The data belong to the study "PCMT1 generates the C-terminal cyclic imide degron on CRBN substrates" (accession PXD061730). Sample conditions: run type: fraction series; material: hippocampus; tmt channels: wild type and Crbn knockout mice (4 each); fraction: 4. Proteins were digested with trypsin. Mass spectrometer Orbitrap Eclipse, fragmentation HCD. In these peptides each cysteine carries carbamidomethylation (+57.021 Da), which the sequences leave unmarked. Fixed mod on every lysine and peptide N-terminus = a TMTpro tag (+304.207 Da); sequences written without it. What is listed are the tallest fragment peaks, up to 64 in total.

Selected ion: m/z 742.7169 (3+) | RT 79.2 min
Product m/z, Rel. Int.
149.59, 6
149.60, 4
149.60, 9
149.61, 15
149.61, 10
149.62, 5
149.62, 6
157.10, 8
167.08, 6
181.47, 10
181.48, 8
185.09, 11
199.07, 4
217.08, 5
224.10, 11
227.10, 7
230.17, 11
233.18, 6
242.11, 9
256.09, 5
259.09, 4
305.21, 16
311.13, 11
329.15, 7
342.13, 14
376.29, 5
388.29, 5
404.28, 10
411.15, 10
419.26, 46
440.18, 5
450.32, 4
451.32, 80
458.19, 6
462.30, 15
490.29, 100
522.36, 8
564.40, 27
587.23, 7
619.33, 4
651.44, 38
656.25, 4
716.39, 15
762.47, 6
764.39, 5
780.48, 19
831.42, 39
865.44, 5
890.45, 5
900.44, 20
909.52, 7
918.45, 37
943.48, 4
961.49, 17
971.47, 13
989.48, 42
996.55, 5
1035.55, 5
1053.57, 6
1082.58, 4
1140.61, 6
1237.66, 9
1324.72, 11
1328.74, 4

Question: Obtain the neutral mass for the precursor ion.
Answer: 2225.129 Da, found by subtracting 1.00728 from the m/z and multiplying the difference by 3.

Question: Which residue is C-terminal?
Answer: K (lysine).

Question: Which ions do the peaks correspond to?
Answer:
- int. PS-CO, 157.10
- int. PS-H2O, 167.08
- int. PS, 185.09
- int. SE-H2O, 199.07
- int. SE, 217.08
- int. PSG-H2O, 224.10
- int. PE, 227.10
- int. PSG, 242.11
- int. EE, 259.09
- tag ion, 305.21
- int. PSGS, 329.15
- int. PED, 342.13
- b1, 419.26
- y1, 451.32
- int. PSGSE, 458.19
- a2, 462.30
- b2, 490.29
- y2, 564.40
- int. PSGSEE, 587.23
- y9^2, 619.33
- y3, 651.44
- b4, 716.39
- y4-H2O, 762.47
- y4, 780.48
- b5, 831.42
- a6, 890.45
- b6-H2O, 900.44
- y5, 909.52
- b6, 918.45
- a7, 961.49
- b7-H2O, 971.47
- b7, 989.48
- y6, 996.55
- y7, 1053.57
- y8, 1140.61
- y9, 1237.66

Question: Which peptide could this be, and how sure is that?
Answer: NAPEDSAPSGSEESLK
Est. probability: 0.99
Not ruled out: none found

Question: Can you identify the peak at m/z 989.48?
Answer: mz=989.48; ion=b7; description=the first 7 residues (NAPEDSA), charge 1+

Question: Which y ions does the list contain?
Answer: y1, y2, y3, y4, y5, y6, y7, y8 and y9.